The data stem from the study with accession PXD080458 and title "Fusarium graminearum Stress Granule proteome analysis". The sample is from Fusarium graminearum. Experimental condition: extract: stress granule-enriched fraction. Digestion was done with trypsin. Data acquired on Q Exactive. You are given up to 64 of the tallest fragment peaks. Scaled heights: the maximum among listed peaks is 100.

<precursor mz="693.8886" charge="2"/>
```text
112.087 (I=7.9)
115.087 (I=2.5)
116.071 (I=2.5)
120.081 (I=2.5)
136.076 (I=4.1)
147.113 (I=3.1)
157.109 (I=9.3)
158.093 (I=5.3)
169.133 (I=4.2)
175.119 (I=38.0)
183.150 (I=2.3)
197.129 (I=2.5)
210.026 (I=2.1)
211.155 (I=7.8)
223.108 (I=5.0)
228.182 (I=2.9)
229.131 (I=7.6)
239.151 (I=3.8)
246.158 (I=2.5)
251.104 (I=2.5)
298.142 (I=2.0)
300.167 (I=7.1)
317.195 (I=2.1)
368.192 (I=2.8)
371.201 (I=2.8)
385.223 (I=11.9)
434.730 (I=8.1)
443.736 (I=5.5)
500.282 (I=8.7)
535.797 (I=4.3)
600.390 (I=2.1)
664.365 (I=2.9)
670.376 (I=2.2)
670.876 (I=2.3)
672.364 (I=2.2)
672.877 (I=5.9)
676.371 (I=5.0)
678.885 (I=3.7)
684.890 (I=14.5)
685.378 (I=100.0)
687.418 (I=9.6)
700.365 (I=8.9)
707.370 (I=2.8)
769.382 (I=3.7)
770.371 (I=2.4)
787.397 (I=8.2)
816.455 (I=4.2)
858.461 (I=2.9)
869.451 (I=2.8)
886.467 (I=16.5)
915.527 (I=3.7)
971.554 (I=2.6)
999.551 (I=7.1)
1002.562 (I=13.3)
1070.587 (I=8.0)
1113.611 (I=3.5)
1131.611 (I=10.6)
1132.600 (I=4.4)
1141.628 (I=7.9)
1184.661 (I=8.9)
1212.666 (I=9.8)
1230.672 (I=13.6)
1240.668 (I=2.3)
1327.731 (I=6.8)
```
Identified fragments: 175.12 y(1), 246.16 y(2), 317.20 y(3), 600.39 y(6), 687.42 y(7), 816.46 y(8), 915.53 y(9), 1002.56 y(10), 1131.61 y(11), 1230.67 y(12), 385.22 b(3), 700.37 b(6), 787.40 b(7), 886.47 b(8), 443.74 b(8)++, 999.55 b(9), 500.28 b(9)++, 1070.59 b(10), 535.80 b(10)++, 1141.63 b(11), 1212.67 b(12), 157.11 y(1)-H2O, 158.09 y(1)-NH3, 229.13 y(2)-NH3, 300.17 y(3)-NH3, 371.20 y(4)-NH3, 1113.61 y(11)-H2O, 239.15 b(2)-NH3, 368.19 b(3)-NH3, 769.38 b(7)-H2O, 770.37 b(7)-NH3, 869.45 b(8)-NH3, 434.73 b(8)-H2O++, 228.18 a(2), 971.55 a(9), 1184.66 a(12), 684.89 precursor-H2O++, 685.38 precursor-NH3++, 112.09 imm R-NH3
Interpretation: RVESVESVLAAAR [almost certain, 99%]
Modified residues: none
Formula: C58H103N19O20
Mass error: -0.0 ppm
Cleavages seen: 12 of 12
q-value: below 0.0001
Source protein: biotin synthase (FUG_LOCUS431632, A0A4E9EF55)
Location: 179-191
Species: Gibberella zeae
Measured neutral mass: 1385.763 Da
Order not fixed by the main ion series: none